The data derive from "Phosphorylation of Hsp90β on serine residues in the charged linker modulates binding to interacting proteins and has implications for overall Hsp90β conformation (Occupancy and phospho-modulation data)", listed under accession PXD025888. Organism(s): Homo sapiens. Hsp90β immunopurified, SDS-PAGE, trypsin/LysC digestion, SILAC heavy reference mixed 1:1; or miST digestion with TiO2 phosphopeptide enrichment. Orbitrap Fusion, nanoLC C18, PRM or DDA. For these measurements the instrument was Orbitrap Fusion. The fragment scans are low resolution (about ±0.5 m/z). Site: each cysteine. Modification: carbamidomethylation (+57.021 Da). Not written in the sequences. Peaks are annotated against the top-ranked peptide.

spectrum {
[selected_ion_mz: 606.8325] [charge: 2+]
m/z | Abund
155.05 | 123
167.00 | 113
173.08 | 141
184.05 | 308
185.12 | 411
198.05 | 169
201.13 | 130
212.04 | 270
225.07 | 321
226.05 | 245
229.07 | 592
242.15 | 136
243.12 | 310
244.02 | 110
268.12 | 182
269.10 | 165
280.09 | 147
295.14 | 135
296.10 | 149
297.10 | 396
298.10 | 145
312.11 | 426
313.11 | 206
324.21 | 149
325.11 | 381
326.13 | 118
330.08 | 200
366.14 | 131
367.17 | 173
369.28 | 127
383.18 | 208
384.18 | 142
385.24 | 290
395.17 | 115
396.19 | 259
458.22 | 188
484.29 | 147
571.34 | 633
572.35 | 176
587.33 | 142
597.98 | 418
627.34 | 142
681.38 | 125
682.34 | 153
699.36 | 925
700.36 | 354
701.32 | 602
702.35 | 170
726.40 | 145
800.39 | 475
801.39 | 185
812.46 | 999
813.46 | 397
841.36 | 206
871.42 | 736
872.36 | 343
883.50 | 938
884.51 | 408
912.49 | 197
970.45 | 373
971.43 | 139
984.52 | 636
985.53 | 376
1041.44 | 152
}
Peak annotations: 812.46 y_7 | 883.50 y_8 | 699.36 y_6 | 984.52 y_9 | 571.34 y_5 | 229.07 b_2 | 312.11 b_3-H2O | 597.98 p-H2O^2+ | 185.12 y_1 | 884.51 y_8 iso1 | 813.46 y_7 iso1 | 985.53 y_9 iso1 | 700.36 y_6 iso1 | 385.24 y_3 | 212.04 b_2-NH3 | 383.18 b_4-H2O | 330.08 b_3 | 572.35 y_5 iso1 | 367.17 y_3-H2O | 682.34 y_6-NH3 | 280.09 y_2-H2O | 484.29 y_4 | 201.13 a_2 | 681.38 y_6-H2O
Suggested sequence: NNTALQSVSLR[Label:13C(6)15N(4)] (99%)
Modified residues: a heavy SILAC label on R11 | Calculated monoisotopic mass: 1211.6498 Da | Explained intensity: 52% | Backbone bonds with an ion: 8 of 10 | Protein: Rho guanine nucleotide exchange factor 2 (ARHGEF2, Q92974) | Position in protein: 101-111 | Precursor neutral mass: 1211.650 Da